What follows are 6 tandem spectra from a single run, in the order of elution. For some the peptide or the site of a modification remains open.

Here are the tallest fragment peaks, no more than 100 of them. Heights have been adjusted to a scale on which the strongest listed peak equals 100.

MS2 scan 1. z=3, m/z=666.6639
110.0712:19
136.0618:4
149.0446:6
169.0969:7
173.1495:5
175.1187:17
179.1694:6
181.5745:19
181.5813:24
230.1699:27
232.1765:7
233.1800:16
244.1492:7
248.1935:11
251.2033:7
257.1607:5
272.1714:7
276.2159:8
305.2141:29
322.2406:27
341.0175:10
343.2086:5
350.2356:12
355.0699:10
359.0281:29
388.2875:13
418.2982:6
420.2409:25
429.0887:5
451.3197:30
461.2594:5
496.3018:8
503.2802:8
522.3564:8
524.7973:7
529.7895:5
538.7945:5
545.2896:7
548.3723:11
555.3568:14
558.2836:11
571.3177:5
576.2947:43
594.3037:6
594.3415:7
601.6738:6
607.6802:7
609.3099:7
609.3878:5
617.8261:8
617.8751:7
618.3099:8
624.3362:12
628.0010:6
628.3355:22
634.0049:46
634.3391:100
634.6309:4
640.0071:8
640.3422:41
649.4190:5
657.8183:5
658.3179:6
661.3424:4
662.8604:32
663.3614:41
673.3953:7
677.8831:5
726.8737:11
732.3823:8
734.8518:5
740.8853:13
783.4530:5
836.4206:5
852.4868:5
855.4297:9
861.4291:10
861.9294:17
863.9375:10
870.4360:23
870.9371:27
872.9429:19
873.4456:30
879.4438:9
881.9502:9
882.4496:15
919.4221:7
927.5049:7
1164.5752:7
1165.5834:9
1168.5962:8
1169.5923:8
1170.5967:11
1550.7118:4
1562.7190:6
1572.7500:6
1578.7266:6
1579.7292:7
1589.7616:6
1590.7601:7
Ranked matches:
- [TMTpro]-DSS[Phospho]PSGRGSSSSAK[TMTpro], good
- [TMTpro]-DSSPS[Phospho]GRGSSSSAK[TMTpro], speculative
- [TMTpro]-DS[Phospho]SPSGRGSSSSAK[TMTpro], speculative
Calculated mass: 1996.9712 Da
Bonds covered: 7 of 13
Taxon: Mus musculus
Stretches of unproven order: S2-S3, P4-R7, G8-S9
Interpreted peaks (best match): y1 = 451.3197, y2 = 522.3564, y3 = 609.3878, y5 = 783.4530, y7 = 927.5049, y11++ = 662.8604, b1 = 420.2409, y13-H3PO4++ = 740.8853, b3-H3PO4 = 576.2947, prec-H3PO4+++ = 634.0049, whole tag = 305.2141, prec-H3PO4+++ iso1 = 634.3391, y11++ iso1 = 663.3614

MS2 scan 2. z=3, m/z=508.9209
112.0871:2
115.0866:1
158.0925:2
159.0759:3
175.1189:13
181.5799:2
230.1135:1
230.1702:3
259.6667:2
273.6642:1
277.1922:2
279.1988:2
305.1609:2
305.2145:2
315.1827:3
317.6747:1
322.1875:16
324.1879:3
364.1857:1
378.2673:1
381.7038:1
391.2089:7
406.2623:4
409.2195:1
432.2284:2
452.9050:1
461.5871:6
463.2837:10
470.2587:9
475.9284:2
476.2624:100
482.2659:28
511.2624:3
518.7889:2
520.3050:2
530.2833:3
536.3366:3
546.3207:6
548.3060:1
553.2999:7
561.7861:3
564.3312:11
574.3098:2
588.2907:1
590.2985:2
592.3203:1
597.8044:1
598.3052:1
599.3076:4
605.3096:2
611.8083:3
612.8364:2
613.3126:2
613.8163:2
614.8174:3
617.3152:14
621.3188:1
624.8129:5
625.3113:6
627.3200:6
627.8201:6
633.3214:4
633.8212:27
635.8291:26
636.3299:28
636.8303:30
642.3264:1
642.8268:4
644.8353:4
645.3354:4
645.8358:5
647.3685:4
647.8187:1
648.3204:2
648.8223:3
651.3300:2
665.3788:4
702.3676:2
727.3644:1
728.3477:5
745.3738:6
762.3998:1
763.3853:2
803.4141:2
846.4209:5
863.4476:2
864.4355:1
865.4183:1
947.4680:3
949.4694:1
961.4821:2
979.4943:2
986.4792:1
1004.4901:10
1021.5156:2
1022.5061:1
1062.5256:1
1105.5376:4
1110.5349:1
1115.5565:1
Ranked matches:
- [TMTpro]-TGTTQSRS[Phospho]FR, fair
- [TMTpro]-TGTTQS[Phospho]RSFR, speculative
Taxon: Mus musculus
Interpreted peaks (best match): y1 = 175.1189, y2 = 322.1875, b1 = 406.2623, b2 = 463.2837, b3 = 564.3312, b4 = 665.3788, b7++ = 518.7889, y1-NH3 = 158.0925, y2-NH3 = 305.1609, y3-H3PO4 = 391.2089, y5-H3PO4++ = 317.6747, y6-H3PO4 = 762.3998, y6-H3PO4++ = 381.7038, y7-H3PO4++ = 432.2284, y9-H3PO4 = 1021.5156, y9-H3PO4++ = 511.2624, b3-H2O = 546.3207, b4-H2O = 647.3685, b6-NH3 = 863.4476, b8-H3PO4++ = 553.2999, a1 = 378.2673, a3 = 536.3366, prec-H3PO4+++ = 476.2624, imm(R-NH3) = 112.0871, whole tag = 305.2145

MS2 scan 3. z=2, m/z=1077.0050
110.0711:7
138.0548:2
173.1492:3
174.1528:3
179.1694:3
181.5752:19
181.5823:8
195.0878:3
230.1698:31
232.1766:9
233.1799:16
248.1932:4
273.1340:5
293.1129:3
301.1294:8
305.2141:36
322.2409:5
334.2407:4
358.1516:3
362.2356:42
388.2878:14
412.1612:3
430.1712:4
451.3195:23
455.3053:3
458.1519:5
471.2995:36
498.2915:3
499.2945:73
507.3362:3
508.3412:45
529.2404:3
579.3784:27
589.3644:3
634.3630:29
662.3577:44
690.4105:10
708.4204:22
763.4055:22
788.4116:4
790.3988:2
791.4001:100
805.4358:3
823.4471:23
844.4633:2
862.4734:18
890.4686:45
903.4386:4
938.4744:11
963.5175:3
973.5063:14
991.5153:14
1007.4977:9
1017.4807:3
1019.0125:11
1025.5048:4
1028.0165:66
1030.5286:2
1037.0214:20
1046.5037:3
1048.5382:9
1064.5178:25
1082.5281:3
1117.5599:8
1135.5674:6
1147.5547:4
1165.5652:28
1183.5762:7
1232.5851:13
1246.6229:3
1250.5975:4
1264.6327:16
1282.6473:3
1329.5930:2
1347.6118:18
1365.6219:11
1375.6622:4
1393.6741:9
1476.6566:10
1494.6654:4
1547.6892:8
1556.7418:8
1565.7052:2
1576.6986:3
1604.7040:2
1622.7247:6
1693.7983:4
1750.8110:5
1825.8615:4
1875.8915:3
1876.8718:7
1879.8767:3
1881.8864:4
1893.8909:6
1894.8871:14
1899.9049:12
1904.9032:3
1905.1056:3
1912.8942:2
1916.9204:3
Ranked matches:
- [TMTpro]-GHYEVTGS[Phospho]DDEAGK[TMTpro], firm
Calculated mass: 2151.9971 Da
Bonds covered: 13 of 13
Taxon: Mus musculus
Stretches of unproven order: none
Interpreted peaks: y1 = 451.3195, y2 = 508.3412, y3 = 579.3784, y4 = 708.4204, y5 = 823.4471, y6 = 938.4744, b1 = 362.2356, b2 = 499.2945, b3 = 662.3577, b4 = 791.4001, b5 = 890.4686, b6 = 991.5153, b7 = 1048.5382, y4-H2O = 690.4105, y5-H2O = 805.4358, y7-H3PO4 = 1007.4977, y8-H3PO4 = 1064.5178, y9-H3PO4 = 1165.5652, y10-H3PO4 = 1264.6327, y11-H3PO4 = 1393.6741, y12-H3PO4 = 1556.7418, y13-H3PO4 = 1693.7983, b6-H2O = 973.5063, b7-H2O = 1030.5286, b8-H3PO4 = 1117.5599, b9-H3PO4 = 1232.5851, b10-H3PO4 = 1347.6118, b11-H3PO4 = 1476.6566, b12-H3PO4 = 1547.6892, b13-H3PO4 = 1604.7040, a1 = 334.2407, a2 = 471.2995, a3 = 634.3630, a4 = 763.4055, a5 = 862.4734, a6 = 963.5175, prec-H3PO4++ = 1028.0165, internal-HY-CO = 273.1340, internal-YE = 293.1129, internal-HY = 301.1294, internal-HYE-H2O = 412.1612, internal-HYE = 430.1712, internal-HYEV = 529.2404, imm(H) = 110.0711, whole tag = 305.2141

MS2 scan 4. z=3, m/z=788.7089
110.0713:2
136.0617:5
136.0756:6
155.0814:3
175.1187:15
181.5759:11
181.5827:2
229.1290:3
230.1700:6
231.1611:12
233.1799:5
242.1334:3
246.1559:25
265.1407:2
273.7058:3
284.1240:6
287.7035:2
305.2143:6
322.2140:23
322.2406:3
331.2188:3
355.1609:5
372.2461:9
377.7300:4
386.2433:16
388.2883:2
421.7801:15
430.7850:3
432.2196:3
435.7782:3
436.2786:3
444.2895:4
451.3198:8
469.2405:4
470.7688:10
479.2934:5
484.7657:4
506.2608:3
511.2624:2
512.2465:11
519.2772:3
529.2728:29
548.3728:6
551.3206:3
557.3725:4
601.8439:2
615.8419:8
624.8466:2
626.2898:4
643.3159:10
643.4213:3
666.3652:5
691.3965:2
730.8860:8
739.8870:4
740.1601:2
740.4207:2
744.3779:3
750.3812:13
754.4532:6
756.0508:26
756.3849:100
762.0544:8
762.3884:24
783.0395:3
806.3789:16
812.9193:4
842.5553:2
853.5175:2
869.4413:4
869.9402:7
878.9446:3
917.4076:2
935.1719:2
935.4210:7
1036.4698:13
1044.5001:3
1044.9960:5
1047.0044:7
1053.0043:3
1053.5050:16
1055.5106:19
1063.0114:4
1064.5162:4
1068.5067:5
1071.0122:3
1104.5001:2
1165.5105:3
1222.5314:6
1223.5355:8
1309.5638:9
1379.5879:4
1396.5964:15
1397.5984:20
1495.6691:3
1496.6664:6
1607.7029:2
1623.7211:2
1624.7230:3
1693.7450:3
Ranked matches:
- [TMTpro]-RIS[Phospho]QVSSGETEYNPGEAR, firm
Calculated mass: 2363.1079 Da
Bonds covered: 16 of 17
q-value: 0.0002
Taxon: Mus musculus
Stretches of unproven order: G15-E16
Interpreted peaks: y1 = 175.1187, y2 = 246.1559, y4 = 432.2196, y5 = 529.2728, y5++ = 265.1407, y6 = 643.3159, y7 = 806.3789, y8 = 935.4210, y9 = 1036.4698, y10 = 1165.5105, y11 = 1222.5314, y12 = 1309.5638, y13 = 1396.5964, y14 = 1495.6691, y15 = 1623.7211, b1++ = 231.1611, b2++ = 287.7035, b5++ = 484.7657, y2-NH3 = 229.1290, y5-H2O = 511.2624, y5-NH3 = 512.2465, y6-NH3 = 626.2898, y8-H2O = 917.4076, b2-NH3 = 557.3725, b3-H3PO4 = 643.4213, b3-H3PO4++ = 322.2140, b4-H3PO4++ = 386.2433, b5-H3PO4++ = 435.7782, b6-H3PO4++ = 479.2934, b6-H2O++ = 519.2772, b8-H3PO4++ = 551.3206, b9-H3PO4++ = 615.8419, b10-H3PO4++ = 666.3652, b11-H3PO4++ = 730.8860, prec-H3PO4+++ = 756.0508, prec-NH3+++ = 783.0395, internal-PG = 155.0814, internal-PGE = 284.1240, internal-PGEA = 355.1609, imm(Y) = 136.0756, whole tag = 305.2143, y11 iso1 = 1223.5355, y13 iso1 = 1397.5984, y15 iso1 = 1624.7230

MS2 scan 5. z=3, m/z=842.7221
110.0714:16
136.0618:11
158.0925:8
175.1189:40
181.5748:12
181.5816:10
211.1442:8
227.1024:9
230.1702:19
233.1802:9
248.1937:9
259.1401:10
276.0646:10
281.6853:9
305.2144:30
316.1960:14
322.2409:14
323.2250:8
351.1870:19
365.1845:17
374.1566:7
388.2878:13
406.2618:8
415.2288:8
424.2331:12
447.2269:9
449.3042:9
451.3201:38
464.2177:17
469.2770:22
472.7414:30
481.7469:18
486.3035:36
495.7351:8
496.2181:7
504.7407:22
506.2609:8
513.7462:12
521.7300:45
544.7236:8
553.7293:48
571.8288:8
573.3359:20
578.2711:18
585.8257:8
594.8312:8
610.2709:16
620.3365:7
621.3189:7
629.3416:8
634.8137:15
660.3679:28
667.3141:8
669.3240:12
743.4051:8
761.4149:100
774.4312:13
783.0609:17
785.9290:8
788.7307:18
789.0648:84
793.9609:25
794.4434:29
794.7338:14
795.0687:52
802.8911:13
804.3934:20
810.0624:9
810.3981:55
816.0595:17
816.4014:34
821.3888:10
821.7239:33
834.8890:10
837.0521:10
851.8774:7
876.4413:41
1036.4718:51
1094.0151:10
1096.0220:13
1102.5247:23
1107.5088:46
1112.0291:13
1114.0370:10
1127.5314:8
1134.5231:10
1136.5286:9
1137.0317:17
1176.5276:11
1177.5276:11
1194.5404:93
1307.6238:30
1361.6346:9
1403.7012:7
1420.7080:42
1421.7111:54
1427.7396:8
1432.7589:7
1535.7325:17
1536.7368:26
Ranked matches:
- [TMTpro]-TRS[Phospho]M[Oxidation]DDLLSAC[Carbamidomethyl]DTSSPLTR, firm
Calculated mass: 2525.1464 Da
Bonds covered: 15 of 18
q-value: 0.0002
Taxon: Mus musculus
Stretches of unproven order: M4-D5, P16-T18
Interpreted peaks: y1 = 175.1189, y4 = 486.3035, y5 = 573.3359, y6 = 660.3679, y7 = 761.4149, y8 = 876.4413, y9 = 1036.4718, y10 = 1107.5088, y11 = 1194.5404, y12 = 1307.6238, y13 = 1420.7080, y14 = 1535.7325, b1 = 406.2618, b2++ = 281.6853, b3++ = 365.1845, b5++ = 496.2181, b6++ = 553.7293, b7++ = 610.2709, b18++ = 1176.5276, y1-NH3 = 158.0925, y2-NH3 = 259.1401, y4-NH3 = 469.2770, y7-H2O = 743.4051, b3-H3PO4++ = 316.1960, b5-H3PO4++ = 447.2269, b6-H3PO4++ = 504.7407, b6-H2O++ = 544.7236, b18-H3PO4++ = 1127.5314, prec-H3PO4+++ = 810.0624, prec-CH4SO+++ = 821.3888, prec-NH3+++ = 837.0521, internal-PL = 211.1442, internal-C[Carbamidomethyl]D = 276.0646, whole tag = 305.2144, y13 iso1 = 1421.7111, y14 iso1 = 1536.7368

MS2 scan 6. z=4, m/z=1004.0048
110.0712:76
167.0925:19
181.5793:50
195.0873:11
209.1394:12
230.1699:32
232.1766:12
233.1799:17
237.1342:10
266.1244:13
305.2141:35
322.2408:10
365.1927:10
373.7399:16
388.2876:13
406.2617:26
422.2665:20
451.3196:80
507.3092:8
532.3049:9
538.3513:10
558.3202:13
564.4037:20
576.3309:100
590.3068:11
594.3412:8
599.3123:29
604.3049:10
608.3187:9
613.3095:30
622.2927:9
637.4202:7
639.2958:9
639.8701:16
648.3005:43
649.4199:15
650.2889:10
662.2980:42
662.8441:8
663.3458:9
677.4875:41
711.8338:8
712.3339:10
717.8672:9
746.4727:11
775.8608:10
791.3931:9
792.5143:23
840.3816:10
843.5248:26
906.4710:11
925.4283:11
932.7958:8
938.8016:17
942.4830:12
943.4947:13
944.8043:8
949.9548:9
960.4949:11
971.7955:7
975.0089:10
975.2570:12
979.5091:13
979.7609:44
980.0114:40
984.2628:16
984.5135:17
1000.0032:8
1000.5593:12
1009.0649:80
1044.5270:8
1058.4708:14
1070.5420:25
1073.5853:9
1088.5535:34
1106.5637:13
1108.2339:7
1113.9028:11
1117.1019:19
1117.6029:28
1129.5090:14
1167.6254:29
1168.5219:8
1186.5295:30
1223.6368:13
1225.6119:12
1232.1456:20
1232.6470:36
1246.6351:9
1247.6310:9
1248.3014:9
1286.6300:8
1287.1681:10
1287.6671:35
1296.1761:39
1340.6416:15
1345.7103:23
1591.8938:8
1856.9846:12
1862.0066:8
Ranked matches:
- [TMTpro]-TTS[Phospho]PATDAGHVQETSEPSLQALESRQDDILK[TMTpro], good
- [TMTpro]-TTSPAT[Phospho]DAGHVQETSEPSLQALESRQDDILK[TMTpro], speculative
Calculated mass: 4011.9923 Da
Bonds covered: 19 of 30
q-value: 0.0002
Taxon: Mus musculus
Stretches of unproven order: P4-D7, P17-Q20, A21-E23, S24-D27
Interpreted peaks (best match): y1 = 451.3196, y2 = 564.4037, y3 = 677.4875, y4 = 792.5143, y8++ = 639.8701, y11 = 1591.8938, y15++ = 1009.0649, y16++ = 1073.5853, y17++ = 1117.1019, y18++ = 1167.6254, y19++ = 1232.1456, y20++ = 1296.1761, y21++ = 1345.7103, y28+++ = 1113.9028, b1 = 406.2617, b2 = 507.3092, b7 = 1058.4708, b8 = 1129.5090, b9 = 1186.5295, b10++ = 662.2980, b11++ = 711.8338, b12++ = 775.8608, b13++ = 840.3816, y15-NH3++ = 1000.5593, y19-NH3++ = 1223.6368, y20-H2O++ = 1287.1681, y20-NH3++ = 1287.6671, b3-H3PO4 = 576.3309, b6-H2O = 925.4283, b7-H3PO4 = 960.4949, b9-H3PO4 = 1088.5535, b9-H2O = 1168.5219, b10-H3PO4 = 1225.6119, b10-H3PO4++ = 613.3095, b11-H3PO4++ = 662.8441, b13-H3PO4++ = 791.3931, b16-H3PO4++ = 949.9548, prec-H3PO4++++ = 979.5091, internal-GH-CO = 167.0925, internal-GH = 195.0873, internal-HV-CO = 209.1394, internal-HV = 237.1342, internal-AGH = 266.1244, internal-HVQ = 365.1927, imm(H) = 110.0712, whole tag = 305.2141, b11-H3PO4++ iso1 = 663.3458, b11++ iso1 = 712.3339, prec-H3PO4++++ iso1 = 979.7609, prec-H3PO4++++ iso2 = 980.0114, y17++ iso1 = 1117.6029, y19++ iso1 = 1232.6470

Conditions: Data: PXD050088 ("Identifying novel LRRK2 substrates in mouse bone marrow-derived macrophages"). Biological source: Mus musculus. The study asks how the Parkinson's disease-linked LRRK2 G2019S variant, and a kinase-dead D1994A mutant, change LRRK2 substrate phosphorylation in mouse bone marrow-derived macrophages after lysosomal damage. Wild-type and mutant macrophages, untreated or treated with LLOMe, were compared by TMTpro 16-plex proteomics and phosphoproteomics with four replicates per condition. Sample conditions: material: bone marrow-derived macrophages. Proteins were proteolysed with trypsin. Setup: Orbitrap Eclipse, HCD.